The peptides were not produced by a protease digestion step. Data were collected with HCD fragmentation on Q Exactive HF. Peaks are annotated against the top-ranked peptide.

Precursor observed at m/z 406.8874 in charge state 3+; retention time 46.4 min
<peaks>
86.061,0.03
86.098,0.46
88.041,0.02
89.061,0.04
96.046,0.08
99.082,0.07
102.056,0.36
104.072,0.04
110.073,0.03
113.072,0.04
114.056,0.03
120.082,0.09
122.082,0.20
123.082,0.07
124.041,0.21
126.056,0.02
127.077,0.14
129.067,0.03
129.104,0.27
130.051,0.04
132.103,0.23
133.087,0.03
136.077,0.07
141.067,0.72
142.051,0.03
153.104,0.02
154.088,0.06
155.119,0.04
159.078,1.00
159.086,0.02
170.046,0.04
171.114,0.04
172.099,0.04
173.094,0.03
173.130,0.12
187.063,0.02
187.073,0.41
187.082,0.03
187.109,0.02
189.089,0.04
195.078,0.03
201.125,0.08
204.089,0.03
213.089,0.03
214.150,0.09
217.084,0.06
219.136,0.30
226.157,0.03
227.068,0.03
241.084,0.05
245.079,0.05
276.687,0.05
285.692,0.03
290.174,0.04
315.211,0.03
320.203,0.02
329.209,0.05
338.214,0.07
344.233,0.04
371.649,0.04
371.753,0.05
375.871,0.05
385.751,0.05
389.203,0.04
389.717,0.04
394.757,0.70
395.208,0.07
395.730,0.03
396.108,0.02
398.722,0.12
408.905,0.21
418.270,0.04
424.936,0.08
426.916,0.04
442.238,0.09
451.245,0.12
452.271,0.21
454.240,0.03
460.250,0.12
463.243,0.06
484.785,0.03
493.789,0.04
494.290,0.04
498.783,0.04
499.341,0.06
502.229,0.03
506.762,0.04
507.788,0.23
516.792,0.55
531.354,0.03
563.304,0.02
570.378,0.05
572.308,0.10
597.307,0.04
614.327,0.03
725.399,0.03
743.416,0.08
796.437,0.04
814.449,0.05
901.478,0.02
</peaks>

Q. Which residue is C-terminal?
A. L/I = leucine or isoleucine.

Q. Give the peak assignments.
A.
132.103 y1
219.136 y2
290.174 y3
418.270 y4
531.354 y5
344.233 y6^2
394.757 y7^2
452.271 y8^2
516.792 y9^2
187.073 b2
201.125 y2-H2O
385.751 y7-H2O^2
507.788 y9-H2O^2
572.308 y10-H2O^2
159.078 a2
189.089 internal-DT-CO
217.084 internal-DT
227.068 internal-ED-H2O
245.079 internal-ED
499.341 internal-TRLK
502.229 internal-EDTR
86.098 immonium L/I
88.041 immonium D
102.056 immonium E

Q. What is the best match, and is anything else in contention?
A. GEEDTRLKASL
Assignment confidence: 99%
Other candidates: n/a

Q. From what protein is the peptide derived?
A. Kinetochore protein Spc24 (SPC24, Q8NBT2), residues 91 to 101.

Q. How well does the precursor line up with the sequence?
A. Theory gives m/z 406.8823; the error is then +12.4 ppm.